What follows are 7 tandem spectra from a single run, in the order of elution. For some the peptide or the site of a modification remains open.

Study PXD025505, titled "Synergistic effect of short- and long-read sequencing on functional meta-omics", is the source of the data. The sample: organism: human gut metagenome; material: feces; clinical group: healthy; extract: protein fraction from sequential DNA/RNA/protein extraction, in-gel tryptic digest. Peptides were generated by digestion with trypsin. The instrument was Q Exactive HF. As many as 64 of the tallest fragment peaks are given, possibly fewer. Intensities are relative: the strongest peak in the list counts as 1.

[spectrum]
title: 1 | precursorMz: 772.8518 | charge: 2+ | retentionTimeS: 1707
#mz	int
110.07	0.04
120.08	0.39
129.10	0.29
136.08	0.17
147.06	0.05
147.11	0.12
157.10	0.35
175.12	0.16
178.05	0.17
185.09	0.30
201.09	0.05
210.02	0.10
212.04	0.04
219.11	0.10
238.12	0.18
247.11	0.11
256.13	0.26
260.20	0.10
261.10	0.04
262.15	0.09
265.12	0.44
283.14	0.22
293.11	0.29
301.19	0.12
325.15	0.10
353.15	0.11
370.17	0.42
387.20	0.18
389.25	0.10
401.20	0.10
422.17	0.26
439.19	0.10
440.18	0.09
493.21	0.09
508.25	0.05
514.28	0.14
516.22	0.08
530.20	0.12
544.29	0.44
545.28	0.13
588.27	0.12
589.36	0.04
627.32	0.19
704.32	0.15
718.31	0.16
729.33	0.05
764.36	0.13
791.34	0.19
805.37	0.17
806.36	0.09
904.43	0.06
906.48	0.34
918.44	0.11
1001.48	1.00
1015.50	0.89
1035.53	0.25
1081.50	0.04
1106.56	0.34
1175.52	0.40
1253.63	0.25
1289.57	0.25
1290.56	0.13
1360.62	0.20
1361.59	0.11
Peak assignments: 175.12 = y1 +R | 262.15 = y2 +S | 544.29 = y5 +PAN | 704.32 = y6 +C[Carbamidomethyl] | 791.34 = y7 +S | 904.43 = y8 +L | 1001.48 = y9 +P | 1175.52 = y10 +C[Propionamide] | 588.27 = y10++ | 1289.57 = y11 +N | 1360.62 = y12 +A | 729.33 = y13++ +P | 185.09 = b2 +SP | 256.13 = b3 +A | 370.17 = b4 +N | 238.12 = b3-H2O | 353.15 = b4-NH3 | 157.10 = a2 | 283.14 = int(PAN)
Suggested sequence: SPANC[Propionamide]PLSC[Carbamidomethyl]PANSR (prob. 90%)
PTMs: propionamide on C5 and carbamidomethylation on C9
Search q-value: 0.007

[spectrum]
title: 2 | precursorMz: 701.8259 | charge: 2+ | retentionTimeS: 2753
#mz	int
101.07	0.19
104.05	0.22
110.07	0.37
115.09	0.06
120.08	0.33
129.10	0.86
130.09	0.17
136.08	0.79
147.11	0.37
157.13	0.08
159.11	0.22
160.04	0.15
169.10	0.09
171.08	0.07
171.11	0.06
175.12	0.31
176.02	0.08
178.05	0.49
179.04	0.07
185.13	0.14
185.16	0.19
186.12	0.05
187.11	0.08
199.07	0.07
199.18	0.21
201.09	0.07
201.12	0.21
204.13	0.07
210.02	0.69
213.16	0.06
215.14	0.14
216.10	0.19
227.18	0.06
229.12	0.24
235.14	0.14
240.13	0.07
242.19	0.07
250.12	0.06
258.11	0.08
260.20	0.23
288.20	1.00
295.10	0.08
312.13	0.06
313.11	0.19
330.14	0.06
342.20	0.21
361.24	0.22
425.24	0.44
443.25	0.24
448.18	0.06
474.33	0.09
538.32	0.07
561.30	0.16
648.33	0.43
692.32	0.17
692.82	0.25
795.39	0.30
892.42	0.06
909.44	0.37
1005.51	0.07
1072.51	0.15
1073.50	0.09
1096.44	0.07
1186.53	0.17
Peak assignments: 175.12 = y1 +R | 288.20 = y2 +L | 561.30 = y5 +TGD | 648.33 = y6 +S | 795.39 = y7 +F | 909.44 = y8 +N | 1072.51 = y9 +Y | 1186.53 = y10 +N | 216.10 = b2 +QS | 330.14 = b3 +N | 892.42 = y8-NH3 | 199.07 = b2-NH3 | 312.13 = b3-H2O | 313.11 = b3-NH3 | 1096.44 = b10-H2O | 101.07 = a1 | 692.32 = prec-H2O++ | 201.12 = int(DL-CO) | 229.12 = int(DL) | 120.08 = immonium F | 136.08 = immonium Y | 692.82 = prec-H2O++ isotope
Suggested sequence: QSNYNFSTGDLR at M+1 (prob. 99%)
PTMs: none
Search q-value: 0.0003

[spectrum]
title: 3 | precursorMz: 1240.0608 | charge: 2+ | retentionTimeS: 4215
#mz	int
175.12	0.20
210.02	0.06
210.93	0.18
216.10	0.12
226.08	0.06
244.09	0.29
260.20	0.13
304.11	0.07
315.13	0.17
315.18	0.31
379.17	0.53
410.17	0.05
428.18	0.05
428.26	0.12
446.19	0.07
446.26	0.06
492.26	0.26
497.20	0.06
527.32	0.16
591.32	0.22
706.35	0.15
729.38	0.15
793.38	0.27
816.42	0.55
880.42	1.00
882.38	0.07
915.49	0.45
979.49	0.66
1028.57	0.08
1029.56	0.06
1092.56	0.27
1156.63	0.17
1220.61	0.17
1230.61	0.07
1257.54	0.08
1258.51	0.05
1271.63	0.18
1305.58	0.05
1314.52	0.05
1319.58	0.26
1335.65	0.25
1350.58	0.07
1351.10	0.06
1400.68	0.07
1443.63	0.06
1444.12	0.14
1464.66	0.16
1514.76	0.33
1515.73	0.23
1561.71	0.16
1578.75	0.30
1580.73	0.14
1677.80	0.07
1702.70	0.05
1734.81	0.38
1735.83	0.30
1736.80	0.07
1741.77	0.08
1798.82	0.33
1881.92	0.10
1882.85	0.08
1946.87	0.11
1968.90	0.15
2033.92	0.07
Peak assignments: 175.12 = y1 +R | 379.17 = y3 +GM[Oxidation] | 492.26 = y4 +I | 591.32 = y5 +V | 706.35 = y6 +D | 793.38 = y7 +S | 880.42 = y8 +S | 979.49 = y9 +V | 1092.56 = y10 +I | 1220.61 = y11 +Q | 1335.65 = y12 +D | 1578.75 = y14 +NE | 1741.77 = y15 +Y | 1798.82 = y16 +G | 446.19 = b5 | 1258.51 = b12 | 315.18 = y3-CH4SO | 428.26 = y4-CH4SO | 527.32 = y5-CH4SO | 729.38 = y7-CH4SO | 816.42 = y8-CH4SO | 915.49 = y9-CH4SO | 1028.57 = y10-CH4SO | 1156.63 = y11-CH4SO | 1561.71 = y14-NH3 | 1677.80 = y15-CH4SO | 428.18 = b5-H2O | 882.38 = b9-H2O | 216.10 = int(NE-CO) | 226.08 = int(NE-H2O) | 244.09 = int(NE) | 304.11 = int(SSE)
Suggested sequence: AASSESFGYNEDQIVSSDVIGM[Oxidation]R at M+1 (prob. 99%)
PTMs: oxidation on M22
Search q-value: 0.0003

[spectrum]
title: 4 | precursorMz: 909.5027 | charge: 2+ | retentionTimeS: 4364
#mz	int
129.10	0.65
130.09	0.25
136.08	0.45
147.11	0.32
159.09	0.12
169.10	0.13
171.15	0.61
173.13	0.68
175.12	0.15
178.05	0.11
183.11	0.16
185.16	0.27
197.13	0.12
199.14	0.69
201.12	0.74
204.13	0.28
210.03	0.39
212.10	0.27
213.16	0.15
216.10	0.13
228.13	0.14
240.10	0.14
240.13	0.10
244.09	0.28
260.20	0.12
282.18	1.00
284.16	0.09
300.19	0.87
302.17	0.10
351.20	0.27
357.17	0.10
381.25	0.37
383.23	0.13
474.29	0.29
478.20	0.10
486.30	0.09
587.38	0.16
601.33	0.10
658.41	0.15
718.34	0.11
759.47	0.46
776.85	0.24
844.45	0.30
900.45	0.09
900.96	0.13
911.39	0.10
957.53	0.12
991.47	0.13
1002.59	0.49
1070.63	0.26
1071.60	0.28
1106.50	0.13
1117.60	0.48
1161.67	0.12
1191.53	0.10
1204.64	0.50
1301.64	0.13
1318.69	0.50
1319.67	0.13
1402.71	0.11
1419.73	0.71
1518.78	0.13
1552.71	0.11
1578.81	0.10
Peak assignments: 147.11 = y1 +K | 260.20 = y2 +L | 474.29 = y4 +DV | 587.38 = y5 +L | 658.41 = y6 +A | 759.47 = y7 +T | 1002.59 = y10 +GSV | 1117.60 = y11 +N[Deamidated] | 1204.64 = y12 +S | 1318.69 = y13 +N | 1419.73 = y14 +T | 1518.78 = y15 +V | 199.14 = b2 +VV | 300.19 = b3 +T | 129.10 = y1-H2O | 130.09 = y1-NH3 | 1301.64 = y13-NH3 | 1402.71 = y14-NH3 | 282.18 = b3-H2O | 381.25 = b4-H2O | 171.15 = a2 | 173.13 = int(VT-CO) | 183.11 = int(VT-H2O) | 185.16 = int(VL-CO) | 201.12 = int(VT) | 213.16 = int(VL) | 216.10 = int(TN) | 284.16 = int(TVT-H2O) | 302.17 = int(TVT)
Suggested sequence: VVTVTNSN[Deamidated]GSVTALDVLK (prob. 99%)
PTMs: deamidation on N8
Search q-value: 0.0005

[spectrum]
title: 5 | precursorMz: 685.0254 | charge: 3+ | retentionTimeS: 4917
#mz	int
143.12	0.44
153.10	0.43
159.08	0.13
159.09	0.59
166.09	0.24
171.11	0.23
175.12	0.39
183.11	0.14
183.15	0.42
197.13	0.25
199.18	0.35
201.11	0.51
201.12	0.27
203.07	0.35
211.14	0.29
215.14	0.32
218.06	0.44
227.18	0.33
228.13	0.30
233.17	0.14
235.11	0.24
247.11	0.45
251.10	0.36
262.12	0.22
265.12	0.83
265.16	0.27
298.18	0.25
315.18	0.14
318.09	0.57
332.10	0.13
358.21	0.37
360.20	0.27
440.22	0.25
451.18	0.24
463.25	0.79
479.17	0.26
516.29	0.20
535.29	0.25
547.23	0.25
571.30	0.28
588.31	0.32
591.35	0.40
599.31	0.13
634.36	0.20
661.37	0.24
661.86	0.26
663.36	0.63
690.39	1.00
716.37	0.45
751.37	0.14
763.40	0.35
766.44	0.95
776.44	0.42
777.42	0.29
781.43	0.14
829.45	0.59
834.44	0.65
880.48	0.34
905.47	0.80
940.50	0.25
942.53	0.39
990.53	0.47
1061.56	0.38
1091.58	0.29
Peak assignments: 175.12 = y1 +R | 690.39 = y6 | 990.53 = y9 +GKD | 661.37 = y12++ +FLA | 766.44 = y14++ +PL | 880.48 = y16++ +PM | 265.12 = a2 | 661.86 = y12++ isotope
Suggested sequence: EYPMPLFLAGKDPVYVGR at M+1 (prob. 90%)
PTMs: none
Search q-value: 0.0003

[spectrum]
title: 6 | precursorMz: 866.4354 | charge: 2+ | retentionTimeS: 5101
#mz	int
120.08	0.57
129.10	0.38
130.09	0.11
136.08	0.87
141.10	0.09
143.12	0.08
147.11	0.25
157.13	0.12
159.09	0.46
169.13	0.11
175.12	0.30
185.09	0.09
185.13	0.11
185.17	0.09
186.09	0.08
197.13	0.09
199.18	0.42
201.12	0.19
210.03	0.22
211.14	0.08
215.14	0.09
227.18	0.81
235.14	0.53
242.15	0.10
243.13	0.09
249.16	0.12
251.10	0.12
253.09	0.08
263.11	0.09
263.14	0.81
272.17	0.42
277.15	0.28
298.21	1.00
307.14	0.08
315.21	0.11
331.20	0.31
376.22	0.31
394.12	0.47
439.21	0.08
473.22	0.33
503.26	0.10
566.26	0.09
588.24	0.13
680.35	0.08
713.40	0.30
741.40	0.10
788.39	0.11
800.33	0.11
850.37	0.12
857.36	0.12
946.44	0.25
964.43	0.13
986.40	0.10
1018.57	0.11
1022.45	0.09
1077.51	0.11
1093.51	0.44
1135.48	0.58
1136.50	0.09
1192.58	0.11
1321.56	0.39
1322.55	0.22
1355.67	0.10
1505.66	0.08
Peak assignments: 147.11 = y1 +K | 331.20 = y3 +PS | 788.39 = y7 | 946.44 = y9 +GT | 1093.51 = y10 +F | 1192.58 = y11 +V | 1355.67 = y12 +Y | 263.14 = b2 +YV | 376.22 = b3 +L | 129.10 = y1-H2O | 130.09 = y1-NH3 | 235.14 = a2 | 120.08 = immonium F | 136.08 = immonium Y
Suggested sequence: YVLYVFGTDLNDPSK at M+1 (prob. 99%)
PTMs: none
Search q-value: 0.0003

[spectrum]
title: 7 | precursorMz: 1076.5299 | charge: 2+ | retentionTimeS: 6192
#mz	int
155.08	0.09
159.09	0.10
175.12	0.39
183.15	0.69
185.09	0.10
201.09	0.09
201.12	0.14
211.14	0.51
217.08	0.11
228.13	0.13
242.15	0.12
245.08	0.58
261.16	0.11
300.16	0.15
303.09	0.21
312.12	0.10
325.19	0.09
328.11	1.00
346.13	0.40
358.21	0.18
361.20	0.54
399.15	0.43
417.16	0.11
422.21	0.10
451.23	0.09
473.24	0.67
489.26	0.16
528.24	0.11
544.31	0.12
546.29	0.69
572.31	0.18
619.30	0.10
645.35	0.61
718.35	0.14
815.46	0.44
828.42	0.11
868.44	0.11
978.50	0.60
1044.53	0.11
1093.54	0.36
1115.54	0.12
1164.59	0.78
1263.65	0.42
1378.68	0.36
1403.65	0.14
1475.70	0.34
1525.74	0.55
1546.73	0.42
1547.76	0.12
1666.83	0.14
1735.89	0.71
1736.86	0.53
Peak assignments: no assignments
Suggested sequence: not identified